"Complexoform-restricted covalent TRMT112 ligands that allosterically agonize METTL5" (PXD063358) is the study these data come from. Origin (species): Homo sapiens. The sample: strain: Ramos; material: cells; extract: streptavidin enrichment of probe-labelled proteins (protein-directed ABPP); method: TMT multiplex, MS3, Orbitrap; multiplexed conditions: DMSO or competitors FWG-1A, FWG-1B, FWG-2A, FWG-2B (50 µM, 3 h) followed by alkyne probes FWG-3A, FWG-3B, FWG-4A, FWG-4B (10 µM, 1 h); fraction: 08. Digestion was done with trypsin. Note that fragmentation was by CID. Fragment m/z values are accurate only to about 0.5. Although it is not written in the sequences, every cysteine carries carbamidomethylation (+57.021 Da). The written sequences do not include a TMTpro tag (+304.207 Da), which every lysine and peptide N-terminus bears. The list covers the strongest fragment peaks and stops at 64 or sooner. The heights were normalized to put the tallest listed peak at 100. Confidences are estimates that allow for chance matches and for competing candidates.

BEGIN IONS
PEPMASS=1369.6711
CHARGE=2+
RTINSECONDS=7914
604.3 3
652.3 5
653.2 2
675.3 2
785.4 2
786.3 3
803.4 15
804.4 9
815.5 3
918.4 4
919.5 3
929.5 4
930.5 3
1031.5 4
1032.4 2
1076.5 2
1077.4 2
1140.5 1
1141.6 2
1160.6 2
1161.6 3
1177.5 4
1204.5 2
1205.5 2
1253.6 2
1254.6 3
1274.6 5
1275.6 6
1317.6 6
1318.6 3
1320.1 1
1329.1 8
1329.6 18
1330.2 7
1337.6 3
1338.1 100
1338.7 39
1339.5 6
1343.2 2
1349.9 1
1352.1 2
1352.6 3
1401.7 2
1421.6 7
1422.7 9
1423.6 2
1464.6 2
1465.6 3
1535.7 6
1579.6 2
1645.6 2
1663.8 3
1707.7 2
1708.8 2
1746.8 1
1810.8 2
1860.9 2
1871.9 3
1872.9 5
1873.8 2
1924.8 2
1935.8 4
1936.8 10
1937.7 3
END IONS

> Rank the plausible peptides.
AFEYNM[+15.9949]QIFNELDQAGSTLAR
Confidence: 0.99
Competing matches: none in contention

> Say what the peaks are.
  604.3 y6
  675.3 y7
  803.4 y8
  918.4 y9
  1031.5 y10
  1274.6 y12
  1421.6 y13
  652.3 b3
  815.5 b4
  929.5 b5
  1076.5 b6
  1204.5 b7
  1317.6 b8
  1464.6 b9
  1707.7 b11
  1935.8 b13
  786.3 y8-NH3
  653.2 b3 iso1
  804.4 y8 iso1
  919.5 y9 iso1
  930.5 b5 iso1
  1032.4 y10 iso1
  1205.5 b7 iso1
  1318.6 b8 iso1
  1708.8 b11 iso1

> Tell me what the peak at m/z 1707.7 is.
The peak at m/z 1707.7 belongs to b11, i.e. the first 11 residues (AFEYNMQIFNE), charge 1+.